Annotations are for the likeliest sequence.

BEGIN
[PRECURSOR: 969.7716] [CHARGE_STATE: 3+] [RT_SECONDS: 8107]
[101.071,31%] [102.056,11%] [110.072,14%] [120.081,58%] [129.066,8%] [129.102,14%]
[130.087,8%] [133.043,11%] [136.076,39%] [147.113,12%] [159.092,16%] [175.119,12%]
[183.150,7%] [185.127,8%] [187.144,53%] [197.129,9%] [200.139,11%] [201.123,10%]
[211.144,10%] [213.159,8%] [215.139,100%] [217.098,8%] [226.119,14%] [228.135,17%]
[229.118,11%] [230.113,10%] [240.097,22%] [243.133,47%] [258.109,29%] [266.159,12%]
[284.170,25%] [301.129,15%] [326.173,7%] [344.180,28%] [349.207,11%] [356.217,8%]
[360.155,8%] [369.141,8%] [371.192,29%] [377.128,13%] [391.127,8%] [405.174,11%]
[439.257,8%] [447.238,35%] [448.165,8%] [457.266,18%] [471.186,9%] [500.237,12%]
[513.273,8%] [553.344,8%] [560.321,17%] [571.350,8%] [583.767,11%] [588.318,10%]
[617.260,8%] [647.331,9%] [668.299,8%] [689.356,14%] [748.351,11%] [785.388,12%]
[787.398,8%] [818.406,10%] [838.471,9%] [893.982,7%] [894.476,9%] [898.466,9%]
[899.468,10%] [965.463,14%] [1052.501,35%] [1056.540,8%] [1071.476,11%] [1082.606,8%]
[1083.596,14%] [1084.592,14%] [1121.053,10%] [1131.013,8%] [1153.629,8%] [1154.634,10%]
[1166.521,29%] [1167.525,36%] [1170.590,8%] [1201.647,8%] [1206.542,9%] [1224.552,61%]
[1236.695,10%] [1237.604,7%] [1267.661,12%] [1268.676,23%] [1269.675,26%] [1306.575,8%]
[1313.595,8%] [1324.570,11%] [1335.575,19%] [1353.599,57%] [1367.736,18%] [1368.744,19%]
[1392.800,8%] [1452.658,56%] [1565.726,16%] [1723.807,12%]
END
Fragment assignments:
ion	m/z
y_1	147.11
y_2	284.17
y_3	447.24
y_4	560.32
y_5	689.36
y_6	818.41
y_7	965.46
y_8	1052.50
y_9	1167.53
y_10	1224.55
y_11	1353.60
y_12	1452.66
y_13	1565.73
y_15	1723.81
y_19²⁺	1131.01
b_2	243.13
b_3	371.19
b_4	500.24
b_6	748.35
y_1-H2O	129.10
y_1-NH3	130.09
y_2-H2O	266.16
y_10-H2O	1206.54
y_11-H2O	1335.58
y_11-H2O²⁺	668.30
y_18-H2O²⁺	1071.48
b_11-H2O	1324.57
a_2	215.14
internal AI	185.13
internal VE-CO	201.12
internal IV	213.16
internal VE	229.12
internal EQ-CO	230.11
internal EQ-H2O	240.10
internal EQ	258.11
internal YH	301.13
internal TEC[Carbamidomethyl]	391.13
internal QEF	405.17
Q immonium	101.07
E immonium	102.06
H immonium	110.07
F immonium	120.08
C(cam) immonium	133.04
Y immonium	136.08
Call: LEQEFTEC[Carbamidomethyl]FSAIVEGDSFEEIYHK
Reliability: very high
Modifications: carbamidomethylation on C8; Molecular formula: C130H187N29O45S; Precursor error: -0.9 ppm; Organism: Mus musculus; Stretches of unproven order: L1-E2, E7-F9, S10-A11

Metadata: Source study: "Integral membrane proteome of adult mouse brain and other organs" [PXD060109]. Sample organism: Mus musculus. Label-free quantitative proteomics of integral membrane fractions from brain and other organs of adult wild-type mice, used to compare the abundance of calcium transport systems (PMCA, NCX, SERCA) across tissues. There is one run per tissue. Experimental condition: genotype: wild type; material: forebrain; extract: integral membrane fraction (carbonate-extracted); time: adult. Proteolysis: trypsin.